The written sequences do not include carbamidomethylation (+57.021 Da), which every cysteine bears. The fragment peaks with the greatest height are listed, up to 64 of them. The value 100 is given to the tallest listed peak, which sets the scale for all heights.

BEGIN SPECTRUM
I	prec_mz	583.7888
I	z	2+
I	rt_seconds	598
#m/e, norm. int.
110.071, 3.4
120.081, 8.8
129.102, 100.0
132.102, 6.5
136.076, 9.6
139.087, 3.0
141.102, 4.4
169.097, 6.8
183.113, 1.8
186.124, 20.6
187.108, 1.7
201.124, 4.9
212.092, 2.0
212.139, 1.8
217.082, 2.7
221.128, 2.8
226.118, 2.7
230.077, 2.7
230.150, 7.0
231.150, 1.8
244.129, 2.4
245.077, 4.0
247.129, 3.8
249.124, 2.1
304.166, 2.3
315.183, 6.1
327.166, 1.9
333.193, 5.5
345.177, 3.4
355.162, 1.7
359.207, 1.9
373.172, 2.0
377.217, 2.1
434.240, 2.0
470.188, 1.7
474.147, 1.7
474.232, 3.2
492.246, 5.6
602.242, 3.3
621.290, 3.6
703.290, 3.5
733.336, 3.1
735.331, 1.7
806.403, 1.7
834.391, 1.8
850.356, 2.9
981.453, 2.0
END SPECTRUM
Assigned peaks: 132.102 y1 | 247.129 y2 | 733.336 y6 | 834.391 y7 | 981.453 y8 | 186.124 b2 | 333.193 b3 | 434.240 b4 | 806.403 b7 | 169.097 b2-NH3 | 315.183 b3-H2O | 327.166 internal TKD-H2O | 345.177 internal TKD | 355.162 internal KDE-H2O | 359.207 internal KFT-H2O | 373.172 internal KDE | 377.217 internal KFT | 474.147 internal DEND | 492.246 internal FTKD | 120.081 immonium F
Putative peptide: GKFTKDENDL
Probability correct: 99%
Modified residues: none | Theoretical neutral mass: 1165.5615 Da | Explained intensity: 33% | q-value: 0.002

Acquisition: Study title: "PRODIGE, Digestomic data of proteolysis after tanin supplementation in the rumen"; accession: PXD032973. Sample origin: Medicago x varia. Prep note: protease digestion skipped.